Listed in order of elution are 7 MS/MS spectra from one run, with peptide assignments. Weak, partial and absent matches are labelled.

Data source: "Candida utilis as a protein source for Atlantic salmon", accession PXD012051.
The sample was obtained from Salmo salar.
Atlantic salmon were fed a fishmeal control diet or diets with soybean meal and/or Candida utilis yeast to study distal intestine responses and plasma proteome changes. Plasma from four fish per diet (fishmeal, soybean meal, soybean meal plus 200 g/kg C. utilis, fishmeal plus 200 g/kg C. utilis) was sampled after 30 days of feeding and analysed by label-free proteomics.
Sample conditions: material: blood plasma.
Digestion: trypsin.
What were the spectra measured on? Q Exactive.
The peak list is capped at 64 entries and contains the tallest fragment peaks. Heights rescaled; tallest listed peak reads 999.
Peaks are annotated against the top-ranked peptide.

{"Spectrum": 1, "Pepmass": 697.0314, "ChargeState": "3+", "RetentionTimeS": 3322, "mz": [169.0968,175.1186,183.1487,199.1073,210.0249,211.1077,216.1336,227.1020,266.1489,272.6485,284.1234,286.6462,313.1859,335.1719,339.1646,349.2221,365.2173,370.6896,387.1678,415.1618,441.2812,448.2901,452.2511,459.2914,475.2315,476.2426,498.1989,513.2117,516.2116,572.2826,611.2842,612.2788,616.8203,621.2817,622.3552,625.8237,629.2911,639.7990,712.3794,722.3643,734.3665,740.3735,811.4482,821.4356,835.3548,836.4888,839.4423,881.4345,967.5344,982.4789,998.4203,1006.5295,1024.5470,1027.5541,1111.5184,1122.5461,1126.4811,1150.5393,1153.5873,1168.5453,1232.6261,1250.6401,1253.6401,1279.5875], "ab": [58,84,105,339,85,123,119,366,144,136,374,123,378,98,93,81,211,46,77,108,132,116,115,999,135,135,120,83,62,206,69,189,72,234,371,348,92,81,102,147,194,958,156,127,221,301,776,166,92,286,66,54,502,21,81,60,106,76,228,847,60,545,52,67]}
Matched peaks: {"459.2914": "y4", "622.3552": "y5", "836.4888": "y7", "1024.5470": "y9", "1153.5873": "y10", "1250.6401": "y11", "625.8237": "y11++", "475.2315": "b4", "572.2826": "b5", "286.6462": "b5++", "335.1719": "b6++", "740.3735": "b7", "370.6896": "b7++", "839.4423": "b8", "734.3665": "b14++", "441.2812": "y4-H2O", "1006.5295": "y9-H2O", "1232.6261": "y11-H2O", "616.8203": "y11-H2O++", "722.3643": "b7-H2O", "821.4356": "b8-H2O", "712.3794": "a7", "811.4482": "a8", "169.0968": "internal PA", "199.1073": "internal PE-CO", "216.1336": "internal SK", "227.1020": "internal PE", "266.1489": "internal PPA", "284.1234": "internal PEG", "313.1859": "internal PSK", "365.2173": "internal PPAV", "415.1618": "internal PEGM", "516.2116": "internal PEGMT", "629.2911": "internal PEGMTL"}
Call: KVC(cam)SPPAVPEGMTLYPSKK - 0.99
Molecular formula: C93H153N23O27S2

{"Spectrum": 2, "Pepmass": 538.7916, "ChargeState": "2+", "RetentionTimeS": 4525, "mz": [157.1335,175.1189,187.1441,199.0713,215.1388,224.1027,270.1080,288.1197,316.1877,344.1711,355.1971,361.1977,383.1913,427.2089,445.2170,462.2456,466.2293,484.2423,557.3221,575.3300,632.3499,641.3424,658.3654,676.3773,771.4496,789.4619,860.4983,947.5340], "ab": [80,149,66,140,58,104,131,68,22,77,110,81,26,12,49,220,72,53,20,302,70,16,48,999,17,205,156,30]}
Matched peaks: {"175.1189": "y1", "361.1977": "y2", "462.2456": "y3", "575.3300": "y4", "676.3773": "y5", "789.4619": "y6", "860.4983": "y7", "947.5340": "y8", "288.1197": "b3", "344.1711": "y2-NH3", "445.2170": "y3-NH3", "557.3221": "y4-H2O", "658.3654": "y5-H2O", "771.4496": "y6-H2O", "199.0713": "b2-H2O", "270.1080": "b3-H2O", "383.1913": "b4-H2O", "484.2423": "b5-H2O", "187.1441": "internal IT-CO", "215.1388": "internal IT", "316.1877": "internal TLT"}
Call: ESAITLTWR - 0.99
Molecular formula: C48H77N13O15

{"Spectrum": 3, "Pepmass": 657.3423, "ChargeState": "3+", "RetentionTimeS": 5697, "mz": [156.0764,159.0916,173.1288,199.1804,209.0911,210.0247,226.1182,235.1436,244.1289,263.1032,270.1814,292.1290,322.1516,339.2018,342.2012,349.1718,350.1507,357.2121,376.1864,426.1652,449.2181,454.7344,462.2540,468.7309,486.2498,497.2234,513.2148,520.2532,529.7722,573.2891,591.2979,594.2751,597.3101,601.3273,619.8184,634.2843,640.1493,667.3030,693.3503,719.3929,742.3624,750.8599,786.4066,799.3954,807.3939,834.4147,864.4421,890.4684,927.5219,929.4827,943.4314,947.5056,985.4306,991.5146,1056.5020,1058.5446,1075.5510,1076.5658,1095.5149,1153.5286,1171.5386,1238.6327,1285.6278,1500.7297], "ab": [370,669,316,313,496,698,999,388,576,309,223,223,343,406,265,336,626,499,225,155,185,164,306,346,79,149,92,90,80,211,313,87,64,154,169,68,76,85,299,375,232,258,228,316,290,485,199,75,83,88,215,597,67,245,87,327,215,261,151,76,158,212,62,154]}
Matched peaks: {"349.1718": "y3", "462.2540": "y4", "591.2979": "y5", "719.3929": "y6", "834.4147": "y7", "947.5056": "y8", "1075.5510": "y9", "1238.6327": "y10", "619.8184": "y10++", "693.3503": "y11++", "1500.7297": "y12", "750.8599": "y12++", "807.3939": "y13++", "244.1289": "b2", "357.2121": "b3", "573.2891": "y5-H2O", "929.4827": "y8-H2O", "1058.5446": "y9-NH3", "529.7722": "y9-NH3++", "742.3624": "y12-NH3++", "226.1182": "b2-H2O", "339.2018": "b3-H2O", "263.1032": "internal DF", "292.1290": "internal YQ", "342.2012": "internal LID", "376.1864": "internal IDF", "426.1652": "internal DFY"}
Call: DKLIDFYQLDKELSDK - 0.99
Molecular formula: C89H140N20O30

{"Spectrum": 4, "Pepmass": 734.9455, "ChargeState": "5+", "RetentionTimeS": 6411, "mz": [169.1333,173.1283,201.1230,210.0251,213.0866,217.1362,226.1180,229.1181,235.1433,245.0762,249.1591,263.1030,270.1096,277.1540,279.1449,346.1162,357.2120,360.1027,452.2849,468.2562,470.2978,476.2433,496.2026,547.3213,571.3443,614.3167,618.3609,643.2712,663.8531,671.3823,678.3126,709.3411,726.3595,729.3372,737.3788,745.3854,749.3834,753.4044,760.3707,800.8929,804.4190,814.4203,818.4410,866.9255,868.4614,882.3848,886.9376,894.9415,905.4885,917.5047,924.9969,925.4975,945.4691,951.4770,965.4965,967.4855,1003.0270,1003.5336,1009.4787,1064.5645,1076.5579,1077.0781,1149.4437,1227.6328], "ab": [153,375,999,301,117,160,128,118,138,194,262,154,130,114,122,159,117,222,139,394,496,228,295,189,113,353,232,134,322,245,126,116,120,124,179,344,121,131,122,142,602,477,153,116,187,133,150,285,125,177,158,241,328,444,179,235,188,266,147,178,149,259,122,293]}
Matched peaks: {"468.2562": "y4", "814.4203": "y7", "951.4770": "y8", "476.2433": "y8++", "1064.5645": "y9", "1227.6328": "y10", "614.3167": "y10++", "663.8531": "y11++", "745.3854": "y12++", "894.9415": "y15++", "945.4691": "y16++", "229.1181": "b2", "357.2120": "b3", "470.2978": "b4", "753.4044": "b7", "965.4965": "b9", "226.1180": "y4-NH3++", "726.3595": "y6-NH3", "800.8929": "y13-NH3++", "452.2849": "b4-H2O", "882.3848": "b15-H2O++", "201.1230": "a2", "213.0866": "internal PD", "245.0762": "internal DE", "249.1591": "internal YL-CO", "263.1030": "internal DF", "270.1096": "internal GPD", "277.1540": "internal YL", "360.1027": "internal DED", "496.2026": "internal PEGPD", "643.2712": "internal PEGPDF"}
Call: DIKIPEGPDFFDEDYTGNQYVYLHAQFPSHK - 0.90
Molecular formula: C170H236N40O52

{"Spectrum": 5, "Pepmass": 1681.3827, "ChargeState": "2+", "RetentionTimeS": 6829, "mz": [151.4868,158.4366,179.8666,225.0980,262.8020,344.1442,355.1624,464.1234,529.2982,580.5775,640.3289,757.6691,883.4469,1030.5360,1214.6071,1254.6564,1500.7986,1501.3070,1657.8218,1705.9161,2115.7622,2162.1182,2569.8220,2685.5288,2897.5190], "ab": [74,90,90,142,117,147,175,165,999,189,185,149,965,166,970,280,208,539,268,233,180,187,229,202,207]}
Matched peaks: {"529.2982": "y5", "883.4469": "y8", "1030.5360": "y9", "1214.6071": "y11", "1500.7986": "y29++", "225.0980": "b2", "1254.6564": "b12", "1705.9161": "b17", "640.3289": "y6-NH3", "344.1442": "b3-H2O", "355.1624": "internal PEQ", "1501.3070": "y29++ M+1"}
Call: SHHPPQGTVTVLPALGLPMTLPSFPEQPVGEK - 0.90
Molecular formula: C153H241N39O44S

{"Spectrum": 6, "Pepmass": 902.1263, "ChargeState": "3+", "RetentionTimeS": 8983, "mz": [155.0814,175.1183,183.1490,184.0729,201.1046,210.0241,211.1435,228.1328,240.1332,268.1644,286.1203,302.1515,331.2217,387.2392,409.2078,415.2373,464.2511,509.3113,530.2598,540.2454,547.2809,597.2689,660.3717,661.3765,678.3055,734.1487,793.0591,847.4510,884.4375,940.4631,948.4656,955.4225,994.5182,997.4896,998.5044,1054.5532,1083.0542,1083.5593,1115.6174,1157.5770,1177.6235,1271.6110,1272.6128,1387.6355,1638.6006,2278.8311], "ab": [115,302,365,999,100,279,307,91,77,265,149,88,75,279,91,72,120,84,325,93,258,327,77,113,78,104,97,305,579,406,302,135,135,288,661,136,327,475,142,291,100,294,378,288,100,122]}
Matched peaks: {"175.1183": "y1", "331.2217": "y2", "997.4896": "y7", "884.4375": "y15++", "948.4656": "y16++", "1054.5532": "y18++", "1083.0542": "y19++", "409.2078": "b4", "540.2454": "b5", "597.2689": "b6", "240.1332": "internal PAA", "286.1203": "internal PMG", "302.1515": "internal MGL", "1083.5593": "y19++ M+1"}
Call: (pyro)-QISPMGLVQPAAAVVFDYYNPERR - 0.90
Molecular formula: C123H186N32O35S

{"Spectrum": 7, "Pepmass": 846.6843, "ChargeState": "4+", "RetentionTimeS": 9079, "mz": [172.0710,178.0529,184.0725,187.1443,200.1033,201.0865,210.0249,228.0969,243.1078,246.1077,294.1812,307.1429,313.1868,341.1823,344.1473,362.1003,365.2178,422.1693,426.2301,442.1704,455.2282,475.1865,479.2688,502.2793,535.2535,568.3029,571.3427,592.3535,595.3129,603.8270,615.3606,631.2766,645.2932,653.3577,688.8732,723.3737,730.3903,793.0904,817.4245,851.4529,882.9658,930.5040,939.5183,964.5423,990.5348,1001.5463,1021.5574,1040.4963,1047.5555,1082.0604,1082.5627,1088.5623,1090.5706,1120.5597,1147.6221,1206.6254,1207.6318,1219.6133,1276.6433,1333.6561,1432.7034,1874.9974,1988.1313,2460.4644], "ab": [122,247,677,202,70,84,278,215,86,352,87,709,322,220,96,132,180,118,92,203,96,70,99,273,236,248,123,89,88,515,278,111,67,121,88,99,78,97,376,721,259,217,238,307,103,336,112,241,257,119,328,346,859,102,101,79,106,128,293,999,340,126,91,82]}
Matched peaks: {"294.1812": "y2", "365.2178": "y3", "502.2793": "y4", "615.3606": "y5", "730.3903": "y6", "817.4245": "y7", "930.5040": "y8", "479.2688": "b5", "592.3535": "b6", "851.4529": "b9", "426.2301": "b9++", "964.5423": "b10", "1021.5574": "b11", "568.3029": "b12++", "1206.6254": "b13", "603.8270": "b13++", "653.3577": "b14++", "1082.0604": "b23++", "595.3129": "b13-NH3++", "1432.7034": "b30-H2O++", "243.1078": "internal GNA", "344.1473": "internal DDL", "362.1003": "internal MDD", "475.1865": "internal LMDD", "1207.6318": "b13 M+1"}
Call: KHGGVIMGAIGNAVGLMDDLVGGM(ox)SGLSDLHAFK - 0.70; else KHGGVIMGAIGNAVGLM(ox)DDLVGGMSGLSDLHAFK - 0.20